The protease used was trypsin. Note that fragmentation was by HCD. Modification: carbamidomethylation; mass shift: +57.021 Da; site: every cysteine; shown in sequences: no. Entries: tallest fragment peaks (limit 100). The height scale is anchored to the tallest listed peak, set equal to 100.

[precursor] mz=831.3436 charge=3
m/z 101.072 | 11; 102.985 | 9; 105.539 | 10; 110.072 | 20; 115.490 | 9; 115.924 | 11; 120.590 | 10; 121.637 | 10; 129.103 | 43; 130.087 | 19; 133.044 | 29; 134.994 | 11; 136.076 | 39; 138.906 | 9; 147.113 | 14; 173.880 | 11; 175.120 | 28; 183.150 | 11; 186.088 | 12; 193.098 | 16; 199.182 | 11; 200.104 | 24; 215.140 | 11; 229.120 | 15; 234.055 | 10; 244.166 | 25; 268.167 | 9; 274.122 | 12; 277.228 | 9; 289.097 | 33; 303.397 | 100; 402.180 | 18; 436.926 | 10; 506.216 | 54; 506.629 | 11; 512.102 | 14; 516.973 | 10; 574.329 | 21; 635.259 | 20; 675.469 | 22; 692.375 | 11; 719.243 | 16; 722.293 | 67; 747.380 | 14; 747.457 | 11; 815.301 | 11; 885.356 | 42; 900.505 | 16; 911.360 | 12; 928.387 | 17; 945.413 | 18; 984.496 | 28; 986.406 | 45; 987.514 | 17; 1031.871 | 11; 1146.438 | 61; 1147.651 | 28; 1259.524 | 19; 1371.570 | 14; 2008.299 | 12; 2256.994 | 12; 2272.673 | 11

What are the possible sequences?
1. NSCNNELLCQLCTYSEGCNR 99%

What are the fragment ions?
722.29 -> y6 | 1146.44 -> y9 | 506.22 -> y4 | 986.41 -> y8 | 885.36 -> y7 | 136.08 -> Y immonium | 133.04 -> C(cam) immonium | 175.12 -> y1 | 635.26 -> y5 | 1259.52 -> y10 | 402.18 -> internal-LCQ | 945.41 -> b8 | 928.39 -> b8-NH3 | 719.24 -> b6 | 101.07 -> Q immonium | 815.30 -> b7-NH3

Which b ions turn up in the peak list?
b6 and b8.